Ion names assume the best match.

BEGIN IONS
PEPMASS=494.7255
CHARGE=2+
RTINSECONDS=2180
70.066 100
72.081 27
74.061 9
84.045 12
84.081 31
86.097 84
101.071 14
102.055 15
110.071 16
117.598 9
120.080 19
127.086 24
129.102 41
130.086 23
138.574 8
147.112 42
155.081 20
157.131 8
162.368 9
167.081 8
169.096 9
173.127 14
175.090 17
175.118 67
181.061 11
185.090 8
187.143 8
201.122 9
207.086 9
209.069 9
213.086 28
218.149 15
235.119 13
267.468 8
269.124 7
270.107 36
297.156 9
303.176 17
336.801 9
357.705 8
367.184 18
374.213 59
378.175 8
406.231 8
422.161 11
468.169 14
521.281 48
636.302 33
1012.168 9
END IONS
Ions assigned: y1 +R at 175.118; y2 +Q at 303.176; y3 +A at 374.213; y4 +F at 521.281; y5 +D at 636.302; y6(2+) +P at 367.184; b5 at 468.169; b2-18 at 181.061; a1 at 84.045; internal GPD at 270.107; immonium P at 70.066; immonium Q at 101.071; immonium F at 120.080
Top candidate: (pyro)-QSGPDFAQR
Estimated confidence: 99%
Modified residues: cyclisation to pyroglutamate on the N-terminus
Precursor error: -4.6 ppm
Explained intensity: 43%
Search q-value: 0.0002
Order taken from the database: Q1-G3

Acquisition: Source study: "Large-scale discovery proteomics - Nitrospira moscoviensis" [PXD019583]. Derived from Nitrospira moscoviensis. Sample conditions: run type: fraction series; strain: M-1; genome: NZ_CP011801.1; material: cells; medium: NOB mineral salts medium with nitrite; setting: membrane bioreactor, steady state; extract: soluble protein fraction, high pH reversed-phase fractionated; fraction: high pH fraction 2. Proteolytic enzyme: trypsin. The spectra were recorded on Q Exactive.